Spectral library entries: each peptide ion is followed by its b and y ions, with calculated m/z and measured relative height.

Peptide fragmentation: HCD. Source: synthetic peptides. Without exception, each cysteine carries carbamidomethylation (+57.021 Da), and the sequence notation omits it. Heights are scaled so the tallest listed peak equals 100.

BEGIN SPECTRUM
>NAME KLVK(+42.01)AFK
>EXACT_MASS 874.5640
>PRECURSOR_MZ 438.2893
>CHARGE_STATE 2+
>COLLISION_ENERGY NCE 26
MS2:
147.113,25 "y1"
242.186,7 "b2"
294.181,12 "y2"
341.255,4 "b3"
365.218,12 "y3"
374.242,2 "y6²⁺"
511.360,5 "b4"
535.324,24 "y4"
582.397,13 "b5"
634.392,89 "y5"
729.466,18 "b6"
747.476,100 "y6"
END SPECTRUM

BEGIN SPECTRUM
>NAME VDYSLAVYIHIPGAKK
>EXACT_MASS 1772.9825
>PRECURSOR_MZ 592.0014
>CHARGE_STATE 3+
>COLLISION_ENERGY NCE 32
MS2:
147.113,17 "y1"
215.103,55 "b2"
275.208,8 "y2"
346.245,2 "y3"
375.735,9 "y7²⁺"
378.166,7 "b3"
403.266,3 "y4"
432.277,5 "y8²⁺"
465.198,4 "b4"
500.319,100 "y5"
513.808,18 "y9²⁺"
563.343,17 "y10²⁺"
598.861,43 "y11²⁺"
613.403,24 "y6"
649.319,6 "b6"
655.403,29 "y12²⁺"
698.919,41 "y13²⁺"
750.462,39 "y7"
780.451,43 "y14²⁺"
837.964,32 "y15²⁺"
863.546,21 "y8"
1026.609,42 "y9"
1125.678,16 "y10"
1196.715,12 "y11"
1309.799,2 "y12"
1396.831,2 "y13"
END SPECTRUM

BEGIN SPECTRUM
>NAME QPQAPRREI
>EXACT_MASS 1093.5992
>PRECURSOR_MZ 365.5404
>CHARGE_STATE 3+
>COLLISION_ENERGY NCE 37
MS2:
132.102,20 "y1"
226.119,40 "b2"
287.177,6 "y4²⁺"
335.703,40 "y5²⁺"
339.688,6 "b6²⁺"
371.222,100 "y6²⁺"
417.246,37 "y3"
417.738,29 "b7²⁺"
425.214,3 "b4"
435.251,74 "y7²⁺"
482.260,9 "b8²⁺"
483.778,54 "y8²⁺"
522.267,20 "b5"
670.399,6 "y5"
678.368,6 "b6"
741.437,6 "y6"
834.469,6 "b7"
END SPECTRUM

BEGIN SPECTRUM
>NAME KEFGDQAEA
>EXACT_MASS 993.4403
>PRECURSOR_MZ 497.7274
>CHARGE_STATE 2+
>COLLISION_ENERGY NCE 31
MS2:
219.098,9 "y2"
258.145,7 "b2"
353.164,10 "b6²⁺"
388.682,9 "b7²⁺"
405.213,15 "b3"
462.235,12 "b4"
577.262,51 "b5"
705.320,88 "b6"
776.357,100 "b7"
905.400,15 "b8"
END SPECTRUM

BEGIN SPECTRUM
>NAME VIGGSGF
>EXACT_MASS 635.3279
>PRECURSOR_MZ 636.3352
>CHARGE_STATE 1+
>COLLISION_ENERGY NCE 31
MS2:
166.086,54 "y1"
213.160,76 "b2"
223.108,100 "y2"
270.181,24 "b3"
310.140,62 "y3"
327.203,16 "b4"
414.235,20 "b5"
424.183,68 "y5"
537.267,36 "y6"
END SPECTRUM

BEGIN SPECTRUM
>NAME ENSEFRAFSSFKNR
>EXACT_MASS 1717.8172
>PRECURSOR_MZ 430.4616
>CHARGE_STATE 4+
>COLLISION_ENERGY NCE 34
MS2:
175.119,64 "y1"
209.132,8 "y3²⁺"
244.093,3 "b2"
282.666,28 "y4²⁺"
289.162,58 "y2"
326.182,23 "y5²⁺"
331.125,1 "b3"
369.698,27 "y6²⁺"
371.537,18 "y9³⁺"
417.257,100 "y3"
420.560,93 "y10³⁺"
443.233,10 "y7²⁺"
463.574,17 "y11³⁺"
478.751,17 "y8²⁺"
492.585,39 "y12³⁺"
530.599,2 "y13³⁺"
556.802,7 "y9²⁺"
564.325,50 "y4"
630.336,46 "y10²⁺"
651.357,39 "y5"
694.857,14 "y11²⁺"
738.389,42 "y6"
885.458,3 "y7"
956.495,4 "y8"
END SPECTRUM

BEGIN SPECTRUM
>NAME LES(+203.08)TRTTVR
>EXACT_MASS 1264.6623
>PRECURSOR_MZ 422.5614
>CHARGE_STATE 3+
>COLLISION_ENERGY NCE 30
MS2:
175.119,100 "y1"
243.134,52 "b2"
274.187,4 "y2"
316.696,4 "y5²⁺"
367.219,7 "y6²⁺"
375.235,6 "y3"
476.283,25 "y4"
512.275,97 "y7²⁺"
576.796,59 "y8²⁺"
END SPECTRUM

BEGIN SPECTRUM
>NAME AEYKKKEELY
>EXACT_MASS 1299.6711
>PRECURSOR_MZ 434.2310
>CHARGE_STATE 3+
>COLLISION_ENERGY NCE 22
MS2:
182.081,42 "y1"
201.087,11 "b2"
295.165,2 "y2"
439.243,1 "b7²⁺"
469.271,2 "y7²⁺"
503.764,5 "b8²⁺"
550.803,41 "y8²⁺"
560.306,100 "b9²⁺"
615.324,16 "y9²⁺"
809.440,2 "y6"
END SPECTRUM

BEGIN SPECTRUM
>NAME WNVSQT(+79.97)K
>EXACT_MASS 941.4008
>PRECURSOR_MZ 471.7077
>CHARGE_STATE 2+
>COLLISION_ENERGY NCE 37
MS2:
147.113,100 "y1"
301.130,47 "b2"
328.127,9 "y2"
543.217,54 "y4"
756.329,16 "y6"
END SPECTRUM

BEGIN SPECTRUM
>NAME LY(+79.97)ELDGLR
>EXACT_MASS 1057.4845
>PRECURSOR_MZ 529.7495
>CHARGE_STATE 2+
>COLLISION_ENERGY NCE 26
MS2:
175.119,15 "y1"
288.203,3 "y2"
345.224,41 "y3"
357.121,87 "b2"
460.251,36 "y4"
486.164,44 "b3"
573.336,36 "y5"
599.248,8 "b4"
702.378,100 "y6"
714.275,12 "b5"
771.296,2 "b6"
884.380,2 "b7"
945.408,67 "y7"
END SPECTRUM

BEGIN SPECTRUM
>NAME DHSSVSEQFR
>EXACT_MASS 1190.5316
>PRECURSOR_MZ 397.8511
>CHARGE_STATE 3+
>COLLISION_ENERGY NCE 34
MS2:
175.119,100 "y1"
253.093,81 "b2"
307.132,5 "b6²⁺"
322.187,52 "y2"
333.664,2 "y5²⁺"
340.125,30 "b3"
427.157,37 "b4"
450.246,77 "y3"
509.217,6 "b9²⁺"
526.226,10 "b5"
579.289,30 "y4"
613.258,4 "b6"
666.321,32 "y5"
END SPECTRUM

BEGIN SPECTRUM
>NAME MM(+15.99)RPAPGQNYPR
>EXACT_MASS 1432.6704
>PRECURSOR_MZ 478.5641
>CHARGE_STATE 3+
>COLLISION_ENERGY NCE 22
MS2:
175.119,3 "y1"
218.096,2 "b3²⁺"
218.121,1 "y3²⁺"
266.622,2 "b4²⁺"
272.172,27 "y2"
275.143,5 "y4²⁺"
279.083,4 "b2"
302.141,27 "b5²⁺"
339.172,11 "y5²⁺"
350.667,13 "b6²⁺"
379.178,21 "b7²⁺"
416.209,100 "y7²⁺"
435.184,7 "b3"
435.235,23 "y3"
443.207,39 "b8²⁺"
500.229,21 "b9²⁺"
549.278,72 "y4"
578.305,29 "y10²⁺"
581.760,9 "b10²⁺"
603.274,90 "b5"
651.822,35 "y11²⁺"
677.337,15 "y5"
734.358,26 "y6"
757.348,16 "b7"
831.411,14 "y7"
885.407,7 "b8"
902.448,1 "y8"
999.450,3 "b9"
END SPECTRUM

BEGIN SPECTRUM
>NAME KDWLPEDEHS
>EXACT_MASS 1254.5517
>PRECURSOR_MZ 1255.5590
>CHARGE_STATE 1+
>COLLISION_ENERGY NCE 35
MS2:
243.109,42 "y2"
244.129,14 "b2"
372.151,13 "y3"
430.208,6 "b3"
487.178,15 "y4"
543.293,15 "b4"
616.221,4 "y5"
713.274,100 "y6"
769.388,3 "b6"
826.358,6 "y7"
884.415,5 "b7"
1012.437,3 "y8"
1013.457,13 "b8"
END SPECTRUM

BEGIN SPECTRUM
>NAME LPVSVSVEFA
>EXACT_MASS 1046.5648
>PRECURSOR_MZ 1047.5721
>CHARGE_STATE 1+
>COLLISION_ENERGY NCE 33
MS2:
211.144,100 "b2"
310.213,92 "b3"
397.245,77 "b4"
496.313,38 "b5"
583.345,35 "b6"
811.456,15 "b8"
END SPECTRUM